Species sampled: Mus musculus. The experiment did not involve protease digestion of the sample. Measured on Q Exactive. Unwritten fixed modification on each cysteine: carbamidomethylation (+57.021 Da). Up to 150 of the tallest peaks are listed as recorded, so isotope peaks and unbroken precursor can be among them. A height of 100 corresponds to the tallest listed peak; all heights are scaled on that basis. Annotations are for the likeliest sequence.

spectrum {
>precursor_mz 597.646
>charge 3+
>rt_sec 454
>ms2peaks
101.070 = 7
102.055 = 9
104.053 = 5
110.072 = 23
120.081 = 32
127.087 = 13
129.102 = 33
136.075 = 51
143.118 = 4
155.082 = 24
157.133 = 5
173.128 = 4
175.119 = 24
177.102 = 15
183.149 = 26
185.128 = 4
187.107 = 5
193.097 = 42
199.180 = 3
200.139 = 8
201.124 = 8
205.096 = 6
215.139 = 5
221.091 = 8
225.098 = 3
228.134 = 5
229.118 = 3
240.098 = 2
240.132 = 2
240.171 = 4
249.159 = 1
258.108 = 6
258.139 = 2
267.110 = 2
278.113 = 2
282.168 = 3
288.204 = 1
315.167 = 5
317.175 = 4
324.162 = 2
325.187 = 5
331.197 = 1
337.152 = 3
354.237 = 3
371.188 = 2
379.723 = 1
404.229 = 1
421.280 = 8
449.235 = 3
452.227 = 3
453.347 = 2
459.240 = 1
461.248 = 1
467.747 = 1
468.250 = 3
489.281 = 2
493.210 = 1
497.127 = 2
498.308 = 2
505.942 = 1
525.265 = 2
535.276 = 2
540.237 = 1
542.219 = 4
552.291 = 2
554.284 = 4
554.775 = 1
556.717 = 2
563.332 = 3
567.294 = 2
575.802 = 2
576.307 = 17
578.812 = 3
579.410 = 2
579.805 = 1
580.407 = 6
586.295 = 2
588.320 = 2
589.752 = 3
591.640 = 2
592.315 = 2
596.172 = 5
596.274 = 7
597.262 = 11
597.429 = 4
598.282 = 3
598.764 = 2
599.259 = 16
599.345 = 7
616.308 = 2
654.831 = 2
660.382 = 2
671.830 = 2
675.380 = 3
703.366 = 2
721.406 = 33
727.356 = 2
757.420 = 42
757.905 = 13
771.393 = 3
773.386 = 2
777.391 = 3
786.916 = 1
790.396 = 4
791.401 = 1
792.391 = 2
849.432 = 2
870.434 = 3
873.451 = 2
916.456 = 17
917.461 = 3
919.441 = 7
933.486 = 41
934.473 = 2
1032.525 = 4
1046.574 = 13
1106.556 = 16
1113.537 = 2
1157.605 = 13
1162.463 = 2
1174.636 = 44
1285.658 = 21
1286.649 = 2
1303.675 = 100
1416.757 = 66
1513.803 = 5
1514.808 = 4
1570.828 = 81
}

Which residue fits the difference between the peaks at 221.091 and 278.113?
The step is 57.022; glycine (G) has residue mass 57.021 and matches it.

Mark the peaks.
y1+ (175.119), y2+ (288.204), y5+ (721.406), y7+ (933.486), y8+ (1046.574), y9+ (1174.636), y10+ (1303.675), y11+ (1416.757), y12+ (1513.803), y13+ (1570.828), b2+ (221.091), b3+ (278.113), y7-NH3+ (916.456), y9-NH3+ (1157.605), y9-H2O++ (578.812), y10-H2O+ (1285.658), a2+ (193.097), precursor-H2O+++ (591.640), GP-CO internal (127.087), GP internal (155.082), EQ-H2O internal (240.098), EQ internal (258.108), imm(Q) (101.070), imm(E) (102.055), imm(Y) (136.075), y7-NH3+ 13C (917.461), y12+ 13C (1514.808)

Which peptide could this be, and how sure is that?
GYGPIEQLPDYNRIR
Reliability: 99%

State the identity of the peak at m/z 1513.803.
Peak m/z 1513.803 -> y12+: the last 12 residues (PIEQLPDYNRIR), charge 1+.

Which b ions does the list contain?
b2 and b3.